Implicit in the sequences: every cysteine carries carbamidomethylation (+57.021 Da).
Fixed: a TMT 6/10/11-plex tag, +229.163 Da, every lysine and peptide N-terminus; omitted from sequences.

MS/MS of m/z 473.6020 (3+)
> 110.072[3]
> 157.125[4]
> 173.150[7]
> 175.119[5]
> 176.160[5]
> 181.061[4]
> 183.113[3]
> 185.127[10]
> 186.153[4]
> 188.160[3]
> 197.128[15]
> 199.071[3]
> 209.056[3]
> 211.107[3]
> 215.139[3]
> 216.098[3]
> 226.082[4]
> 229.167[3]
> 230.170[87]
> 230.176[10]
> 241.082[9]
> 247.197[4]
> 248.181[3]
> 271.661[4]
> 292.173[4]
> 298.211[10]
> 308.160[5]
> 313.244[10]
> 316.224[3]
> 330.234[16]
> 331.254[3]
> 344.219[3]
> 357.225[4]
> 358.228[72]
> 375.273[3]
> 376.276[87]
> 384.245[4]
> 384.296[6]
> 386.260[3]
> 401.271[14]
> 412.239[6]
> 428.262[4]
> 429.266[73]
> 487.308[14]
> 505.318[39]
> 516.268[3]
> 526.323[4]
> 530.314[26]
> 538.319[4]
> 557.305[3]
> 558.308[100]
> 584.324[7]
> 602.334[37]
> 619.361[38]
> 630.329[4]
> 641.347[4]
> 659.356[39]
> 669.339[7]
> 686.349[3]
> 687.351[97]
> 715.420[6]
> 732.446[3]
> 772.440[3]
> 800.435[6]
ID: QAEELNEK, probability 99%
Molecular formula: C55[13C]8H105N13[15N]2O21
Precursor mass error: +1.6 ppm
Intensity explained: 79%
Taxon: Homo sapiens
Neutral mass: 1417.784 Da
Order taken from the database: none
Peaks accounted for:
m/z 230.170: cleaved tag
m/z 330.234: a1
m/z 358.228: b1
m/z 376.276: y1
m/z 401.271: a2
m/z 412.239: b2-NH3
m/z 429.266: b2
m/z 487.308: y2-H2O
m/z 505.318: y2
m/z 530.314: a3
m/z 558.308: b3
m/z 602.334: y3-NH3
m/z 619.361: y3
m/z 659.356: a4
m/z 669.339: b4-H2O
m/z 687.351: b4
m/z 715.420: y4-NH3
m/z 732.446: y4
m/z 772.440: a5
m/z 800.435: b5

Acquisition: The sample was prepared from Homo sapiens. Experimental condition: run type: fraction series; material: cells; fraction: 1. Proteins were proteolysed with trypsin. The measurements used Q Exactive HF as the mass spectrometer and HCD for fragmentation.